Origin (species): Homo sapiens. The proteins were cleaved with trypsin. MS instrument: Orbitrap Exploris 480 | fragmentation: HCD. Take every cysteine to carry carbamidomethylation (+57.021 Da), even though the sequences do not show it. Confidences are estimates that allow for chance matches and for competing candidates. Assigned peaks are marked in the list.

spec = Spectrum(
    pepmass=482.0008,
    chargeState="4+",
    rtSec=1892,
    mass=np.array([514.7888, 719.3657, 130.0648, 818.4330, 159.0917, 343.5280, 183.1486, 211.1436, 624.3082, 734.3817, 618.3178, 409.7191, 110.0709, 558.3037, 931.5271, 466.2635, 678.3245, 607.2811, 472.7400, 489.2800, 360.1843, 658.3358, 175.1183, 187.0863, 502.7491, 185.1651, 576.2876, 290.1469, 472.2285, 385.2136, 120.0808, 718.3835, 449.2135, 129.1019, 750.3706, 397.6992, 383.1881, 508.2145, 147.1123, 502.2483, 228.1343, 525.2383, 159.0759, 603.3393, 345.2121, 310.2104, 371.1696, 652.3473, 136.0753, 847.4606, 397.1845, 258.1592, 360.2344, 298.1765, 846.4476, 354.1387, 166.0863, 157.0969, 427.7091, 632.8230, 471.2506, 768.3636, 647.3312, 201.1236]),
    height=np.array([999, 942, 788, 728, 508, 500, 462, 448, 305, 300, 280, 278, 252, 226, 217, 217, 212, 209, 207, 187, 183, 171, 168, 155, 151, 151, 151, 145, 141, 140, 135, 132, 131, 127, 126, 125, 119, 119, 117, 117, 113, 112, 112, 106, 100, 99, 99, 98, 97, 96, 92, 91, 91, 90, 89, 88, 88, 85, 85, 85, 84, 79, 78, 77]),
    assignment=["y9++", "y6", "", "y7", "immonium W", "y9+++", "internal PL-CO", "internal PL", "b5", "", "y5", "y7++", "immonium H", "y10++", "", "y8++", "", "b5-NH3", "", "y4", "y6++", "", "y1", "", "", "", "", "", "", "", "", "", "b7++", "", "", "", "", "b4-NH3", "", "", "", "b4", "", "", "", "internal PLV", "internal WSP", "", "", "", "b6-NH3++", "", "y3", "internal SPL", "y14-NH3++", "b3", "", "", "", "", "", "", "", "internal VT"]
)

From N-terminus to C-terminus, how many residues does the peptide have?
A total of 16 residues.

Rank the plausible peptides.
* SEHK[Carbamyl]VWSPLVTEEGKR: 0.85
* another sequence or form: 0.15

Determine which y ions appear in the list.
y1, y3, y4, y5, y6, y7, y8, y9 and y10.